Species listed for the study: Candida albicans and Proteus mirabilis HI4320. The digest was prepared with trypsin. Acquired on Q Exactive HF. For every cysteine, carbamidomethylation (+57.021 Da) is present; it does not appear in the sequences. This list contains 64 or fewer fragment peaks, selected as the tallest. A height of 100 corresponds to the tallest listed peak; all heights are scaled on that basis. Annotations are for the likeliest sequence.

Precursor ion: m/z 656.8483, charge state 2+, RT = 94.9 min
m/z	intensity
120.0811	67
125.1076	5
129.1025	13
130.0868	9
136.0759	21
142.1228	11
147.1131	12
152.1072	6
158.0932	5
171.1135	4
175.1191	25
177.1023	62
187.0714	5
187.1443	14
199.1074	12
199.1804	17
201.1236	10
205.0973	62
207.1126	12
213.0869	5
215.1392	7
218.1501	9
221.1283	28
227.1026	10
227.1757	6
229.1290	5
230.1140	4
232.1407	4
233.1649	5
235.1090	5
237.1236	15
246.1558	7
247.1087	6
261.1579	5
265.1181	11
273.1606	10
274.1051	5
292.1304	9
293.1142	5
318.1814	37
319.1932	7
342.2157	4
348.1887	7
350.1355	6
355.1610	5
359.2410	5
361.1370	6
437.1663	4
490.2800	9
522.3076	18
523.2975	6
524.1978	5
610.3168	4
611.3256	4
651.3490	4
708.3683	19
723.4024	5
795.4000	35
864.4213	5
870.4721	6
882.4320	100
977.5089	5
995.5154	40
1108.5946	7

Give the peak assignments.
y1 +R 175.1191, y2 +A 246.1558, y3 +I 359.2410, y4 +Y 522.3076, y5 +E 651.3490, y6 +G 708.3683, y7 +S 795.4000, y8 +S 882.4320, y9 +L 995.5154, y10 +L 1108.5946, b2 +GF 205.0973, b3 +L 318.1814, y1-NH3 158.0932, y2-NH3 229.1290, y3-NH3 342.2157, y8-H2O 864.4213, y9-H2O 977.5089, a2 177.1023, internal GE 187.0714, internal LL-CO 199.1804, internal LS 201.1236, internal LL 227.1757, internal FL-CO 233.1649, internal FL 261.1579, internal EY-CO 265.1181, internal SGE 274.1051, internal EY 293.1142, internal GEY 350.1355, internal SSGE 361.1370, internal SGEY 437.1663, immonium F 120.0811, immonium Y 136.0759

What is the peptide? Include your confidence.
GFLLSSGEYIAR
How sure: very high